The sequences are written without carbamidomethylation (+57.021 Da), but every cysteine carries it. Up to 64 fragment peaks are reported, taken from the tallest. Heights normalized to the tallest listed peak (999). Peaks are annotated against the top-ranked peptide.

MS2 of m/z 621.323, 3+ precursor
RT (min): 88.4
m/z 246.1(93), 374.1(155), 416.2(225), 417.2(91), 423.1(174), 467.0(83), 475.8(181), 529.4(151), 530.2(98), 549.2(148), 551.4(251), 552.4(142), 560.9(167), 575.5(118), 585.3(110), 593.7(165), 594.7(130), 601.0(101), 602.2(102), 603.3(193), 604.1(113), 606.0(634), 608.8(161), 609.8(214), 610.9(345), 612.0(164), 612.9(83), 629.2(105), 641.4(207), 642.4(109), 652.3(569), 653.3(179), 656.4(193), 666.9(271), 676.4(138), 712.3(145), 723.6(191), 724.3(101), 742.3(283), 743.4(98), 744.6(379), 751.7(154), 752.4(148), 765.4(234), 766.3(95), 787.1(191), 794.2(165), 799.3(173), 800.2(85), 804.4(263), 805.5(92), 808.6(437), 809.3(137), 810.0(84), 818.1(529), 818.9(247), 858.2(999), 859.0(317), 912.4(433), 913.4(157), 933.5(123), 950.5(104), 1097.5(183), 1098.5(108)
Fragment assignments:
423.1	y3 +FEK
551.4	y4 +Q
652.3	y5 +T
765.4	y6 +L
950.5	y8 +GQ
475.8	y8^2+
560.9	y10^2+ +GL
666.9	y12^2+ +VL
629.2	b6
742.3	b7 +L
799.3	b8 +G
912.4	b9 +L
1097.5	b11 +GQ
549.2	b11^2+
606.0	b12^2+ +L
656.4	b13^2+ +T
794.2	b15^2+ +QF
858.2	b16^2+ +E
653.3	y5 isotope
743.4	b7 isotope
766.3	y6 isotope
800.2	b8 isotope
913.4	b9 isotope
1098.5	b11 isotope
Likeliest peptide: N[+0.9840]GVEEVLGLGQLTQFEK
Posterior probability: 95%
Also possible: none found
PTMs: deamidation on N1
Elemental formula: C82H132N20O29
Monoisotopic mass: 1860.9469 Da
Intensity explained: 46%
Bonds covered: 11 of 16
Precursor neutral mass: 1860.947 Da

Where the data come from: Only two runs are present: one labelled as a control and one labelled 'PDSSalt', probably a salt treatment or a different sample type. Peptides were produced with trypsin as the protease. These are CID spectra. Low-resolution MS/MS; allow 0.5 m/z on fragment masses.